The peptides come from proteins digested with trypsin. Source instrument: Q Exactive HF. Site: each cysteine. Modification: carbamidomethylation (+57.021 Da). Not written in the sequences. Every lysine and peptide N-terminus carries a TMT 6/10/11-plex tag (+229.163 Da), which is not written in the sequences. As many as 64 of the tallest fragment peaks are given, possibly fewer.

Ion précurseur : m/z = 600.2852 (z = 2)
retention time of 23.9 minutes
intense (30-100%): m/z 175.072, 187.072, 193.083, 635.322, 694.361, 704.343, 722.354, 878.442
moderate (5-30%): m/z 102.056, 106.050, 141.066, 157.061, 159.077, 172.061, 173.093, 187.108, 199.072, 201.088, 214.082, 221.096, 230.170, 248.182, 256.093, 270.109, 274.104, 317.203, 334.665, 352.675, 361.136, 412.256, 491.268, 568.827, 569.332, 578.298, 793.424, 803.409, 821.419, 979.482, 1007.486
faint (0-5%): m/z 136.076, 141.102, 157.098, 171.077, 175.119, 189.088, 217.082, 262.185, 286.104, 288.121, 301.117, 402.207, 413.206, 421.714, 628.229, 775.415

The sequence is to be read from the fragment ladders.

The precursor's neutral mass is 1198.556 Da, given m/z 600.2852 and charge 2+.

From the N-terminus, the b series, with one proton (1.007) as its origin:
b1 317.203: +316.196 = S with the terminal +229.16
b3 491.268: +174.065 = a gap consistent with S + S
b4 578.298: +87.030 = S
b5 635.322: +57.024 = G
b6 722.354: +87.032 = S
b7 821.419: +99.065 = V
b8 878.442: +57.023 = G
b9 1007.486: +129.044 = E
The whole peptide (MH+ - H2O) lies 174.07 above the last b ion, matching a gap consistent with S + S

Together the steps give S{174.065}SGSVGE{174.07}, with each open stretch written as its mass.

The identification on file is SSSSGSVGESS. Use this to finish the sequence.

174.065 Da is SS, whose residues add up to 174.064.
174.07 Da is SS, whose residues add up to 174.064.
Calculated mass 1198.552 Da; observed 1198.556 Da.

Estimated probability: 0.99
Ion assignments: 102.056 immonium E; 106.050 y1; 157.098 internal-VG; 159.077 internal-GE-CO; 175.072 y2-H2O; 187.072 internal-GE; 187.108 internal-SV; 189.088 internal-ES-CO; 193.083 y2; 199.072 internal-ES-H2O; 217.082 internal-ES; 230.170 whole tag; 256.093 internal-GES-H2O; 274.104 internal-GES; 317.203 b1; 361.136 y4-H2O; 491.268 b3; 578.298 b4; 635.322 b5; 694.361 a6; 704.343 b6-H2O; 722.354 b6; 793.424 a7; 803.409 b7-H2O; 821.419 b7; 878.442 b8; 1007.486 b9